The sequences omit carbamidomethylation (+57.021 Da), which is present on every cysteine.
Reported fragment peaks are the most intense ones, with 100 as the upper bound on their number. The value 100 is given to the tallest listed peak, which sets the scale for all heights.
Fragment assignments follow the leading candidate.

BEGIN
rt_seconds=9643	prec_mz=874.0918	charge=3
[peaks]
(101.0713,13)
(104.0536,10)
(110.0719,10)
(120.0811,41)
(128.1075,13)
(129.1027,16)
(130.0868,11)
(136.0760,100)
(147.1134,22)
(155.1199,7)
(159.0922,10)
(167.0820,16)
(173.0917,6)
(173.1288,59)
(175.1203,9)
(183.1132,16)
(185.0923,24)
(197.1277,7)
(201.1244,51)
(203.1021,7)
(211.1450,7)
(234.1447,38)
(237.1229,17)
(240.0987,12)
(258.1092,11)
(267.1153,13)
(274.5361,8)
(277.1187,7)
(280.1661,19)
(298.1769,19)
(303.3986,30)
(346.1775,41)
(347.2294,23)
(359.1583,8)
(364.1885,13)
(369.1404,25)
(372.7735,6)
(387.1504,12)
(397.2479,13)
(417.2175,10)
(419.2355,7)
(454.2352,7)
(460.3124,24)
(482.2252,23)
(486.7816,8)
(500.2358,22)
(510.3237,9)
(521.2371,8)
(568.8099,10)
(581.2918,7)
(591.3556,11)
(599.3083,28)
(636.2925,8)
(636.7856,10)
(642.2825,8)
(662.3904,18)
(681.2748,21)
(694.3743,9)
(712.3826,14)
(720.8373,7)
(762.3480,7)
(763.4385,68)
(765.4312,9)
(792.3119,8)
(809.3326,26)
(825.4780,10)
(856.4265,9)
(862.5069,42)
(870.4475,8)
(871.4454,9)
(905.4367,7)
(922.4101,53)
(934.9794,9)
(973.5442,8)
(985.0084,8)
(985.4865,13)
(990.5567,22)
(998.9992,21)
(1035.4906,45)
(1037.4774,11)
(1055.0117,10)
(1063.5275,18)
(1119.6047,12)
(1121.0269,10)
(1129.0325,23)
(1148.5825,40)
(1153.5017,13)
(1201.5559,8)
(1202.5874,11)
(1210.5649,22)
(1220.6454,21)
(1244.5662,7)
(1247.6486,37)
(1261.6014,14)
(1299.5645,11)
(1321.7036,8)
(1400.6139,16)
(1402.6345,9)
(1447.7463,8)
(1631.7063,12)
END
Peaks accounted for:
  101.0713 imm Q
  104.0536 imm M
  120.0811 imm F
  129.1027 y(1)-H2O
  130.0868 y(1)-NH3
  136.0760 imm Y
  147.1134 y(1)
  173.0917 TA internal
  173.1288 a(2)
  183.1132 b(2)-H2O
  185.0923 TT-H2O internal
  201.1244 b(2)
  203.1021 TT internal
  234.1447 y(2)
  240.0987 EQ-H2O internal
  258.1092 EQ internal
  346.1775 b(3)-H2O
  347.2294 y(3)
  359.1583 TEQ internal
  364.1885 b(3)
  417.2175 TAML internal
  460.3124 y(4)
  486.7816 y(9)-H2O++
  591.3556 y(5)
  662.3904 y(6)
  763.4385 y(7)
  862.5069 y(8)
  973.5442 y(9)-NH3
  990.5567 y(9)
  998.9992 y(17)++
  1055.0117 y(18)-NH3++
  1063.5275 y(18)++
  1119.6047 y(10)
  1129.0325 y(19)++
  1201.5559 y(20)-H2O++
  1210.5649 y(20)++
  1220.6454 y(11)
  1299.5645 b(10)
  1321.7036 y(12)
  1400.6139 b(11)
Best candidate: VTYMEEERNFTTEQVTAMLLSK (99%)
Modified residues: none | Calculated monoisotopic mass: 2619.2560 Da | Organism: Homo sapiens | Precursor neutral mass: 2619.254 Da
Probable second peptide in the scan: SDPSIVLLLQCDMQK, 2+, precursor 873.94. Ions: b(4) 387.1504, b(5) 500.2358, y(4) 521.2371, b(7) 712.3826, y(6) 809.3326, y(7) 922.4101, y(8) 1035.4906, y(9) 1148.5825, y(10) 1247.6486

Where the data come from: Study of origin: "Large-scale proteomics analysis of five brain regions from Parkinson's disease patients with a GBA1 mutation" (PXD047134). The sample was obtained from Homo sapiens. Sample details: material: brain tissue; clinical group: idiopathic Parkinson's disease. The protease here was trypsin. Fragmentation was carried out by HCD, with Q Exactive HF as the instrument.